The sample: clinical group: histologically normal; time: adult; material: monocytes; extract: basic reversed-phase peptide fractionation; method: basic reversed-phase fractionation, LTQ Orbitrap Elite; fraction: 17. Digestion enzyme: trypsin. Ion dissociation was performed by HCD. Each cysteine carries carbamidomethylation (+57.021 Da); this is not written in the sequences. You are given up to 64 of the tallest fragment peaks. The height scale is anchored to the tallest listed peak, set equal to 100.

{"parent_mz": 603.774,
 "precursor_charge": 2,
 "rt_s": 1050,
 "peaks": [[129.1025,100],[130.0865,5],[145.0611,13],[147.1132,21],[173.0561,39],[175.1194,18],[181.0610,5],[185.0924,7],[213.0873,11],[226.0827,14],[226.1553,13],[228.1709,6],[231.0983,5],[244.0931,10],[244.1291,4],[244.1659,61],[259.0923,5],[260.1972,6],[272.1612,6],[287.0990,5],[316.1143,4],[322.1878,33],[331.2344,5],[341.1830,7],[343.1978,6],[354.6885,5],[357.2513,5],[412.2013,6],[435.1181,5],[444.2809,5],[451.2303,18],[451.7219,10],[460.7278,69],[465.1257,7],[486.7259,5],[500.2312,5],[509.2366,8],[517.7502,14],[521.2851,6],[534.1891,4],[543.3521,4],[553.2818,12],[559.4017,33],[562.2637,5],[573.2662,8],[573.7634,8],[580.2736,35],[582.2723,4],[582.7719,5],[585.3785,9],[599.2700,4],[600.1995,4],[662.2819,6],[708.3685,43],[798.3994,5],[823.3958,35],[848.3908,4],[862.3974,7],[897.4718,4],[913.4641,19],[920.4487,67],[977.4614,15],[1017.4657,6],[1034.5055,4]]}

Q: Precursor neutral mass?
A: Multiplying (m/z − 1.00728) by 2 gives a neutral mass of 1205.533 Da.

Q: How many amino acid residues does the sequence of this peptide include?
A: Its length is 9 residues.

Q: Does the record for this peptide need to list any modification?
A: Yes, the peptide carries carbamylation on the N-terminus.

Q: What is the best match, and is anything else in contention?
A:
  (carb)-ENPDKEEFR (0.99)

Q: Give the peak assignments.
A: 175.1194 (y1 +R), 322.1878 (y2 +F), 451.2303 (y3 +E), 580.2736 (y4 +E), 708.3685 (y5 +K), 354.6885 (y5^2), 823.3958 (y6 +D), 412.2013 (y6^2), 920.4487 (y7 +P), 460.7278 (y7^2), 517.7502 (y8^2 +N), 173.0561 (b1 +(carb)-E), 287.0990 (b2 +N), 562.2637 (y4-H2O), 451.7219 (y7-H2O^2), 1017.4657 (y8-NH3), 509.2366 (y8-NH3^2), 145.0611 (a1), 185.0924 (int. PD-CO), 213.0873 (int. PD), 231.0983 (int. EE-CO), 244.1291 (int. DK), 259.0923 (int. EE), 341.1830 (int. PDK), 599.2700 (int. PDKEE)

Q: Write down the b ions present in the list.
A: b1 and b2.

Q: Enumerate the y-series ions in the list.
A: y1, y2, y3, y4, y5, y6, y7 and y8.